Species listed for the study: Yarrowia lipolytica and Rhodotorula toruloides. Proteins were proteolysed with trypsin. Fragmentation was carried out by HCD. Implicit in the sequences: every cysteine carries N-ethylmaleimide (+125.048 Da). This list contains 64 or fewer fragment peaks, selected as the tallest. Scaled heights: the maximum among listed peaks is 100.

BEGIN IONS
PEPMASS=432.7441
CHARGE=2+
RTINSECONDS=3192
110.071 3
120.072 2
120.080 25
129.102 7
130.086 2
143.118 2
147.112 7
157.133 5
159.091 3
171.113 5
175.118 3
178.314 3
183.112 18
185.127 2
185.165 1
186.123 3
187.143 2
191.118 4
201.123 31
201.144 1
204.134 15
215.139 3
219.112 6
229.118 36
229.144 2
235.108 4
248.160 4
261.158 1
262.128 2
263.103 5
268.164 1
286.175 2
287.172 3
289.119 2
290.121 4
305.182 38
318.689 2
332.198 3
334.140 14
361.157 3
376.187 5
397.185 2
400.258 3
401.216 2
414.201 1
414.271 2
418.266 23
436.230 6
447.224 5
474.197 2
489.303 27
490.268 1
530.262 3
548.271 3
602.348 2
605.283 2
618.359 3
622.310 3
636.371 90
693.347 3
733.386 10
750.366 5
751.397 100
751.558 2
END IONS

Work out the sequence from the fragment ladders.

Converting the precursor at m/z 432.7441 (2+) to neutral mass gives 863.474 Da.

y series, reading in from the C-terminus, initial value water plus a proton (19.018):
y1 147.112: +128.094 = K
y2 204.134: +57.022 = G
y3 305.182: +101.048 = T
y4 418.266: +113.084 = L/I
y5 489.303: +71.037 = A
y6 636.371: +147.068 = F
y7 751.397: +115.026 = D
What is left from the last y ion to MH+: 113.08 = L/I

Beginning at a proton (1.007), read the b ions from the N-terminus:
b2 229.118: +228.111 = a gap consistent with D + L/I, or E + V, or M + P
b3 376.187: +147.069 = F
b4 447.224: +71.037 = A

So the match is IDFALTGK, and its mass works out to 863.475 Da. These steps cannot tell L from I.

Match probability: 99%
Annotated peaks: 120.080 imm. F; 129.102 y1-18; 130.086 y1-17; 147.112 y1; 157.133 int(AL-28); 185.127 int(AL); 186.123 y2-18; 187.143 int(LT-28); 191.118 int(FA-28); 201.123 a2; 204.134 y2; 215.139 int(LT); 219.112 int(FA); 229.118 b2; 235.108 int(DF-28); 263.103 int(DF); 268.164 int(ALT-18); 286.175 int(ALT); 287.172 y3-18; 305.182 y3; 318.689 y6^2; 332.198 int(FAL); 334.140 int(DFA); 376.187 b3; 400.258 y4-18; 418.266 y4; 447.224 b4; 489.303 y5; 618.359 y6-18; 636.371 y6; 733.386 y7-18; 751.397 y7